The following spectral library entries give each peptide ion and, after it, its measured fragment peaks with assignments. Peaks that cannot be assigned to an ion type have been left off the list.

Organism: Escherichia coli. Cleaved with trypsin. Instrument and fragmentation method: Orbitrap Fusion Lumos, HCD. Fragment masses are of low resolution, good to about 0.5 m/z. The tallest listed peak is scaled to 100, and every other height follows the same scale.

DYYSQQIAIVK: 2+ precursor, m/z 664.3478
129.2	15	y1-H2O
136.1	100	Y immonium
147.1	12	y1
246.2	13	y2
251.1	63	a2
279.1	11	b2
359.3	6	y3
424.2	5	b3-H2O
430.3	14	y4
511.2	5	b4-H2O
671.4	8	y6
886.6	16	y8
887.6	6	y8 13C
1049.6	9	y9
Confidence: 0.99

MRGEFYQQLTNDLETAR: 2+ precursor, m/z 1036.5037
136.1	32	Y immonium
158.1	17	y1-NH3
175.1	61	y1
229.2	26	y2-NH3
246.3	15	y2
271.1	37	b2-NH3
288.2	20	b2
328.3	15	b3-NH3
330.2	20	y3-NH3
347.3	42	y3
457.2	24	b4-NH3
474.3	22	b4
476.3	15	y4
589.4	100	y5
590.3	21	y5 13C
621.3	17	b5
704.4	12	y6
784.4	16	b6
818.4	15	y7
864.5	15	y14 2+
912.5	21	b7
919.6	25	y8
1032.7	21	y9
1040.6	17	b8
1153.6	13	b9
1160.7	17	y10
1271.7	12	y11-NH3
1288.8	15	y11
1289.7	13	y11 13C
1483.7	33	b12
1484.7	18	b12 13C
Confidence: 0.90

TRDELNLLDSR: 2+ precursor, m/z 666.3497
158.1	5	y1-NH3
175.1	14	y1
241.2	11	b2-NH3
244.1	14	y2-H2O
262.2	100	y2
360.2	5	y3-NH3
373.2	5	b3
485.2	6	b4-NH3
502.3	5	b4
579.4	9	b10 2+
615.5	5	b5
657.4	10	precursor-H2O 2+
717.4	7	y6
729.4	6	b6
814.5	5	a7
830.5	6	y7
842.6	6	b7
955.6	7	b8
1056.6	6	y9-H2O
1070.6	50	b9
1071.6	27	b9 13C
1074.6	8	y9
Confidence: 0.99

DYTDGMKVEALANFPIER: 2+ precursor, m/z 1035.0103
136.2	24	Y immonium
175.3	56	y1
251.3	69	a2
279.2	29	b2
287.3	10	y2-NH3
304.3	15	y2
362.3	9	b3-H2O
380.3	13	b3
497.4	30	y4-NH3
498.4	12	y4-NH3 13C
514.4	58	y4
515.4	21	y4 13C
534.3	18	b5-H2O
552.3	29	b5
553.3	11	b5 13C
644.4	9	y5-NH3
661.5	27	y5
683.3	15	b6
775.5	27	y6
776.5	10	y6 13C
846.6	56	y7
847.6	25	y7 13C
893.5	14	b8-NH3
910.5	12	b8
959.7	38	y8
960.7	20	y8 13C
1030.7	64	y9
1031.7	37	y9 13C
1141.7	10	y10-H2O
1159.7	100	y10
1160.7	66	y10 13C
1258.7	86	y11
1259.7	60	y11 13C
1386.9	33	y12
1387.8	26	y12 13C
Confidence: 0.90